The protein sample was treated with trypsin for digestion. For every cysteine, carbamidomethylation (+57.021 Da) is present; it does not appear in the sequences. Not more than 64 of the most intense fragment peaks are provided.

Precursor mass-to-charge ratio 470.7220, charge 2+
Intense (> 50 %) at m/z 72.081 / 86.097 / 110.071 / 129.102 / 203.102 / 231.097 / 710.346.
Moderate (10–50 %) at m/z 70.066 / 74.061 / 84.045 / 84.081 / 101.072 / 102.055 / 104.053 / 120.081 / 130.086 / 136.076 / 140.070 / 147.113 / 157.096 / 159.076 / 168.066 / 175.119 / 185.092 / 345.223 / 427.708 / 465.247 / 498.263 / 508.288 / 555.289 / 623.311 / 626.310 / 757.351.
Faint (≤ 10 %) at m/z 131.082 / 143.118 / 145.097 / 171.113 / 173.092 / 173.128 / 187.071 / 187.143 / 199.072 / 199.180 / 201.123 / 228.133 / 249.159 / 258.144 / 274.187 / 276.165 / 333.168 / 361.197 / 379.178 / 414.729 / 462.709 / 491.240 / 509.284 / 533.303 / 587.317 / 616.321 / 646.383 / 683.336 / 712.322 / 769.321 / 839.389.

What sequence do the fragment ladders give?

Taking the precursor at m/z 470.7220 with its charge of 2+, we get a neutral mass of 939.429 Da.

The y-ion series, read from the C-terminus, with a start of 19.018 (water plus a proton):
y1 175.119: +156.101 = R
y2 274.187: +99.068 = V
y3 345.223: +71.036 = A
y4 508.288: +163.065 = Y
y5 623.311: +115.023 = D
y6 710.346: +87.035 = S
y7 839.389: +129.043 = E
Taking the last y ion from MH+ leaves 101.05 = T

Spectrum assigned to TESDYAVR (calc. 939.430 Da).

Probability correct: 0.99
Ions assigned: V immonium = 72.081 | a1 = 74.061 | E-H2O immonium = 84.045 | E immonium = 102.055 | Y immonium = 136.076 | y1 = 175.119 | a2 = 203.102 | b2 = 231.097 | y2 = 274.187 | y3 = 345.223 | y4 = 508.288 | y5 = 623.311 | y6 = 710.346 | y7 = 839.389